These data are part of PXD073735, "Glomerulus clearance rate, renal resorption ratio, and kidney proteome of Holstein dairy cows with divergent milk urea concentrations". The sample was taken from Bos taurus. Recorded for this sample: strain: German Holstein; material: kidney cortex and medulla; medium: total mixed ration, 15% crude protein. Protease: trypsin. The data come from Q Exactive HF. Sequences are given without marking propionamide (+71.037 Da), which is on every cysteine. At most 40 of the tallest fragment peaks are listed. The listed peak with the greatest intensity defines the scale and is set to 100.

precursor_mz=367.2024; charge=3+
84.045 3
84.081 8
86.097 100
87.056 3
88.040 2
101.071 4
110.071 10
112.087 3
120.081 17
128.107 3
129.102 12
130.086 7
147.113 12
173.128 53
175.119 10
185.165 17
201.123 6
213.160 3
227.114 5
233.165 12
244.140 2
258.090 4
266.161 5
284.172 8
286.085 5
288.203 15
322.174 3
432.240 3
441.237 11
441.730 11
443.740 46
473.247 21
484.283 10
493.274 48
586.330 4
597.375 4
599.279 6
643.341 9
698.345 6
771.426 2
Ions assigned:
- 147.113: y1 +K
- 284.172: y2 +H
- 484.283: y4 +TV
- 597.375: y5 +L
- 771.426: y6 +C
- 201.123: b2 +SI
- 129.102: y1-H2O
- 130.086: y1-NH3
- 266.161: y2-H2O
- 441.237: y7-H2O++
- 441.730: y7-NH3++
- 599.279: b5-NH3
- 173.128: a2
- 84.045: immonium Q-NH3
- 84.081: immonium K-NH3
- 86.097: immonium L/I
- 101.071: immonium Q
- 110.071: immonium H
Top hit: SIQCLTVHK
Assignment confidence: confident
Mods: only the fixed ones
Error: -0.2 ppm
Matched intensity: 53%
Bond coverage: 6 of 8
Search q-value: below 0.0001
Protein's organism: Bos taurus
Order not fixed by the main ion series: S1-I2, T6-V7